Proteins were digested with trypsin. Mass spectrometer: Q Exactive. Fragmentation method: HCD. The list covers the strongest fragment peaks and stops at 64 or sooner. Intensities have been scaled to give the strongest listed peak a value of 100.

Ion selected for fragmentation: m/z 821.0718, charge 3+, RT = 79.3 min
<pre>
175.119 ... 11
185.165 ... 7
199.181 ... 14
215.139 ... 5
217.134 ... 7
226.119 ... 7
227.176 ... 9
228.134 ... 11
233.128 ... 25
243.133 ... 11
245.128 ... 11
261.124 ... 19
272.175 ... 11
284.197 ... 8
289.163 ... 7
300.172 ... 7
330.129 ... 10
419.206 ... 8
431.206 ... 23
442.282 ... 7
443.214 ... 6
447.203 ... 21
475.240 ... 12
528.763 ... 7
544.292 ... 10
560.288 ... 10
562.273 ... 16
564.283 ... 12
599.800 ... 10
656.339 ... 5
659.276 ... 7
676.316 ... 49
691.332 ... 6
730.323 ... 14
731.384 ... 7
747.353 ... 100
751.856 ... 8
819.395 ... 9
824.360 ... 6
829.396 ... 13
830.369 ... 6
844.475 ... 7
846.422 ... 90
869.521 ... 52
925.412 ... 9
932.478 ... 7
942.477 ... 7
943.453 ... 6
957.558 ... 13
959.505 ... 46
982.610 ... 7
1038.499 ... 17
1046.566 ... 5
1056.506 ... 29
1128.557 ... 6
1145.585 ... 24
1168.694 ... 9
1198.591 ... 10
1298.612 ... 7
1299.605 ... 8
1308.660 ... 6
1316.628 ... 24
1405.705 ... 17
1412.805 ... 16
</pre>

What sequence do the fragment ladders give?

For precursor m/z 821.0718 and charge 3+: neutral mass 2460.194 Da.

y series, C-terminal residue first, counted from water plus a proton (19.018):
y1 175.119: +156.101 = R
y2 289.163: +114.044 = N
y3 475.240: +186.077 = W
y4 562.273: +87.033 = S
y5 676.316: +114.043 = N
y6 747.353: +71.037 = A
y7 846.422: +99.069 = V
y8 959.505: +113.083 = L/I
y9 1145.585: +186.080 = W
y10 1308.660: +163.075 = Y
y11 1405.705: +97.045 = P
Remainder from the last y ion to MH+: 1055.50 = an unread stretch

b ladder, read from the N-terminal end, beginning with a proton (1.007):
b2 227.176: +226.169 = a mass that would fit L/I + L/I
b3 284.197: +57.021 = G
b 656.339: +372.142 = a mass that would fit W + W
b 1056.506: +400.167 = an unread stretch
b 1316.628: +260.122 = perhaps L/I + M(+15.99), or P + Y (order unknown)

These singly charged ions give only part of the sequence: [226.169 Da]G[372.142 Da][400.167 Da]PYWLVANSWNR. Each L may be isoleucine.

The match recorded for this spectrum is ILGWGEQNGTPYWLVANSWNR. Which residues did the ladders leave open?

IL accounts for the 226.169 gap (calc. 226.168).
WGE accounts for the 372.142 gap (calc. 372.143).
QNGT accounts for the 400.167 gap (calc. 400.171).
Whole peptide: calculated 2460.197 Da, measured 2460.194.

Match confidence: secure
Ions assigned: y6+ = 747.353, y7+ = 846.422, y5+ = 676.316, y8+ = 959.505, b10+ = 1056.506, internal PY-CO = 233.128, y9+ = 1145.585, b12+ = 1316.628, internal PYW = 447.203, internal PY = 261.124, b10-H2O+ = 1038.499, y11+ = 1405.705, y4+ = 562.273, a2+ = 199.181, y6-NH3+ = 730.323, y7-NH3+ = 829.396, y3+ = 475.240, y1+ = 175.119, internal WL-CO = 272.175, internal PYWL = 560.288, b2+ = 227.176, b12-NH3+ = 1299.605, b3+ = 284.197, internal WL = 300.172, y2+ = 289.163, y8-NH3+ = 942.477, b12-H2O+ = 1298.612, y10+ = 1308.660, y9-NH3+ = 1128.557, b6+ = 656.339